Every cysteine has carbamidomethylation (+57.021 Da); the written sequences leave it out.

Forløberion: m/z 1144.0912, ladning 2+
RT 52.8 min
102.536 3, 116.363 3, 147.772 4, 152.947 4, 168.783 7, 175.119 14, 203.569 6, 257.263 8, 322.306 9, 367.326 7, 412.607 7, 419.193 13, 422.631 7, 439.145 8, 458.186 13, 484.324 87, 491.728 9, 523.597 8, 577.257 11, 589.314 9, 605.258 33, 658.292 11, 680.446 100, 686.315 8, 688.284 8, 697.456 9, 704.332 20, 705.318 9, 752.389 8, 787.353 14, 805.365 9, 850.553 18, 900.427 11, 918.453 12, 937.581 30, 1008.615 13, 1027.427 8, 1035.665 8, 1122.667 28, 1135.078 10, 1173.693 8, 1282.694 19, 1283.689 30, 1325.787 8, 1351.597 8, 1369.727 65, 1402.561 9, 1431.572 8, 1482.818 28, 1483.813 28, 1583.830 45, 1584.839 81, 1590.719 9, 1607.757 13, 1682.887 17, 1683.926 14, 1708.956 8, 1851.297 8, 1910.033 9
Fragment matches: 175.119 is y1 | 419.193 is int(GDFV) | 458.186 is b5 | 484.324 is y4 | 605.258 is b6 | 680.446 is y6 | 686.315 is b7-H2O | 704.332 is b7 | 787.353 is b8-H2O | 805.365 is b8 | 850.553 is y8 | 918.453 is b9 | 937.581 is y9 | 1008.615 is y10 | 1122.667 is y11 | 1135.078 is p-H2O^2 | 1282.694 is y12 | 1369.727 is y13 | 1482.818 is y14 | 1483.813 is y14 isotope | 1583.830 is y15 | 1584.839 is y15 isotope | 1590.719 is b16-NH3 | 1607.757 is b16
Hits:
1. VADGDFVTLSCNASGLPVPVIR	firm
Elemental formula: C100H163N27O32S
Calculated mass: 2286.1678 Da
Mass error: +0.0 ppm
Explained intensity: 69%
Backbone bonds with an ion: 13 of 21
Residues the ladder does not order: V1-D5, G15-L16, P17-V18, P19-I21

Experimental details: Sample details: run type: standard. Dissociation method: HCD. Sample: chemically synthesised peptides.